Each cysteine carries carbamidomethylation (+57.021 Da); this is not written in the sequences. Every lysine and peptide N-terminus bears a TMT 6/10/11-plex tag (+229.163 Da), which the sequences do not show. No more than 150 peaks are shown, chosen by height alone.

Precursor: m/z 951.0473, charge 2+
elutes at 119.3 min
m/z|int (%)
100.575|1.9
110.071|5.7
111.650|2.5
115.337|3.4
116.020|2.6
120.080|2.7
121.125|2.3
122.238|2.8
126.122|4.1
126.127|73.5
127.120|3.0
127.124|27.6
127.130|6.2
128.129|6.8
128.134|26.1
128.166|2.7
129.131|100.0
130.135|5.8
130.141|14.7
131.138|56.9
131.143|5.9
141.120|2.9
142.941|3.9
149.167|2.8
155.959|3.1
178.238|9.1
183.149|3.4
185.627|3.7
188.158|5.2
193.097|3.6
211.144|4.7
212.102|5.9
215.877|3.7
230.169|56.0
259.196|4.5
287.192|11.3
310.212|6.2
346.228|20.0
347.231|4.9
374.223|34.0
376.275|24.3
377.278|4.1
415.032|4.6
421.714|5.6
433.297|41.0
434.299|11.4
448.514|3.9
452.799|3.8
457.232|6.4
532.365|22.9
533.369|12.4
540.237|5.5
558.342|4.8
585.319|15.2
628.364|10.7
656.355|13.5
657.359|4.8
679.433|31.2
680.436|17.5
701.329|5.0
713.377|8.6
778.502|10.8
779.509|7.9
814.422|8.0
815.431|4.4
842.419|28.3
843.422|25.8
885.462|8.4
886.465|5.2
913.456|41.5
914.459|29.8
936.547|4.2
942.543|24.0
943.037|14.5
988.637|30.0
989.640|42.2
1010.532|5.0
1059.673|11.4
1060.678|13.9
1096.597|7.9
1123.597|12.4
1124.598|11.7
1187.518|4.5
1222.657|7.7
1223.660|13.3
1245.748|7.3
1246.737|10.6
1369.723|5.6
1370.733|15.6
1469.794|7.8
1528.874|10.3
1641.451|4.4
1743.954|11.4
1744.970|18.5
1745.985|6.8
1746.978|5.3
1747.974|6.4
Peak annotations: 120.080 F immonium, 126.122 reporter ion, 126.127 reporter ion, 127.120 reporter ion, 127.124 reporter ion, 127.130 reporter ion, 128.129 reporter ion, 128.134 reporter ion, 129.131 reporter ion, 130.135 reporter ion, 130.141 reporter ion, 131.138 reporter ion, 131.143 reporter ion, 183.149 PL-CO internal, 211.144 PL internal, 212.102 PN internal, 230.169 cleaved tag, 259.196 a1, 287.192 b1, 310.212 PLV internal, 346.228 a2, 347.231 a2 iso1, 374.223 b2, 376.275 y1, 377.278 y1 iso1, 433.297 y2, 434.299 y2 iso1, 532.365 y3, 533.369 y3 iso1, 540.237 PNAGEA internal, 585.319 b4, 628.364 a5, 656.355 b5, 657.359 b5 iso1, 679.433 y4, 680.436 y4 iso1, 713.377 b6, 778.502 y5, 779.509 y5 iso1, 814.422 a7, 815.431 a7 iso1, 842.419 b7, 843.422 b7 iso1, 885.462 a8, 886.465 a8 iso1, 913.456 b8, 914.459 b8 iso1, 988.637 y7, 1059.673 y8, 1060.678 y8 iso1, 1123.597 b10, 1124.598 b10 iso1, 1222.657 b11, 1245.748 y10, 1369.723 b12
Match: GSPNAGEAPLVFVGK, 99%
Modified residues: only the fixed ones
Chemical formula: C81[13C]8H143N19[15N]2O24
Calculated monoisotopic mass: 1900.0824 Da
Share of listed intensity explained: 76%
Bond coverage: 12 of 14
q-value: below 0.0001
Source protein: Cytosol aminopeptidase (LAP3, A0ABI7ZES9)
Protein positions: 286-300
Order not shown by the fragments: P3-N4, P9-L10

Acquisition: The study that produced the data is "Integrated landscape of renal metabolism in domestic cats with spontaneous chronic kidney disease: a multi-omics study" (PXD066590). The biological material was derived from Felis catus. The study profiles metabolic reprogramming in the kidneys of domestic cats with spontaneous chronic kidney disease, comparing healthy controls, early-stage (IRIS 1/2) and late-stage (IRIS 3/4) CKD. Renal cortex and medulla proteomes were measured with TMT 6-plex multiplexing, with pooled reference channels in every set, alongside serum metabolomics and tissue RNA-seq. Cleaved with trypsin. The instrument was Orbitrap Fusion Lumos.